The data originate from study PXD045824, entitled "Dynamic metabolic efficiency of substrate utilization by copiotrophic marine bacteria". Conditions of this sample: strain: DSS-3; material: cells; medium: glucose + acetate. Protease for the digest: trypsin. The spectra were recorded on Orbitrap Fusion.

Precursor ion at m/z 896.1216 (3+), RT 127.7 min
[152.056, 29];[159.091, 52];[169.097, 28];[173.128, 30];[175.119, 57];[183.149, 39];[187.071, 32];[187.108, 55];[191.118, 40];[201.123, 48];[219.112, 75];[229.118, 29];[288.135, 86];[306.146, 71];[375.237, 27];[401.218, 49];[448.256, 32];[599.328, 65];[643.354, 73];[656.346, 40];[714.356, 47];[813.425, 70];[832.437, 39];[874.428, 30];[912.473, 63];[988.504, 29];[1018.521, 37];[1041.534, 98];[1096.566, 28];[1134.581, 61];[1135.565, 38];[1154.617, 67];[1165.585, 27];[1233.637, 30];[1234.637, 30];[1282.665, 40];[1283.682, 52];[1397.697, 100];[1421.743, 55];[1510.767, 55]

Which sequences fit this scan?
FASLIDADSGQAIDGAIEVVDSHTVR (0.90)

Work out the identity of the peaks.
internal SL-CO at 173.128; y1 at 175.119; internal DA at 187.071; a2 at 191.118; internal SL at 201.123; b2 at 219.112; internal ID at 229.118; b3-H2O at 288.135; b3 at 306.146; y3 at 375.237; b4-H2O at 401.218; y5 at 599.328; y6 at 714.356; y7 at 813.425; y9 at 1041.534; y10 at 1154.617; y24++ at 1234.637; y12 at 1282.665; y13 at 1397.697; y14 at 1510.767

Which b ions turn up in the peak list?
b2 and b3.

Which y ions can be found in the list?
y1, y3, y5, y6, y7, y9, y10, y12, y13, y14 and y24.

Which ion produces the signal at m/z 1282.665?
The peak at m/z 1282.665 belongs to y12, i.e. the last 12 residues (GAIEVVDSHTVR), charge 1+.